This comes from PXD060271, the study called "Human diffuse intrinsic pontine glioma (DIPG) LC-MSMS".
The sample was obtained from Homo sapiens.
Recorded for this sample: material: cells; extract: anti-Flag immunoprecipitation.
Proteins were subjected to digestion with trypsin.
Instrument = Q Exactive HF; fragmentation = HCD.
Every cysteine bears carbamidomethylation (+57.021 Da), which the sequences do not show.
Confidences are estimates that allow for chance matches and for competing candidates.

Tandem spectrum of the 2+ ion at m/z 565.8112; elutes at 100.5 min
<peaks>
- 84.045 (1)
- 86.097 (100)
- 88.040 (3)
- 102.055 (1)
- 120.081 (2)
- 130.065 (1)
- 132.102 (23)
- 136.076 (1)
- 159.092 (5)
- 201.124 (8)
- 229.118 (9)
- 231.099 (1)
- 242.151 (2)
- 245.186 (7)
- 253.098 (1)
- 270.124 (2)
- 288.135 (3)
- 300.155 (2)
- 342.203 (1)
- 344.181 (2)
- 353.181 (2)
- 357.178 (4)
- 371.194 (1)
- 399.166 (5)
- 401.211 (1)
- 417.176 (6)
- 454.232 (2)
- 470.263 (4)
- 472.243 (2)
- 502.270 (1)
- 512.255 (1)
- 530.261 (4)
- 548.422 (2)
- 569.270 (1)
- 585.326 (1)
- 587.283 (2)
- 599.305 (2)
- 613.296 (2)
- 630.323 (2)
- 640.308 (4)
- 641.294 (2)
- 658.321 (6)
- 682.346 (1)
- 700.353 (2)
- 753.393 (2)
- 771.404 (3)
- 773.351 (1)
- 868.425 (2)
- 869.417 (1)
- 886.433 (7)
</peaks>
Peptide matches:
1) WTELGALDIL (99%)
Modified residues: none | Elemental formula: C53H83N11O16 | Error: +5.2 ppm | Share of listed intensity explained: 87% | Cleavages seen: 8 of 9 | Observed mass: 1129.608 Da
Peak identities: 132.102 -> y1, 245.186 -> y2, 288.135 -> b2, 417.176 -> b3, 530.261 -> b4, 587.283 -> b5, 658.321 -> b6, 771.404 -> b7, 886.433 -> b8, 342.203 -> y3-18, 270.124 -> b2-18, 399.166 -> b3-18, 512.255 -> b4-18, 569.270 -> b5-18, 640.308 -> b6-18, 753.393 -> b7-18, 868.425 -> b8-18, 502.270 -> a4, 630.323 -> a6, 201.124 -> internal-LD-28, 229.118 -> internal-LD, 231.099 -> internal-TE, 242.151 -> internal-LGA, 300.155 -> internal-ELG, 344.181 -> internal-TEL, 357.178 -> internal-GALD, 371.194 -> internal-ELGA, 84.045 -> imm E-18, 86.097 -> imm L/I, 88.040 -> imm D, 102.055 -> imm E, 159.092 -> imm W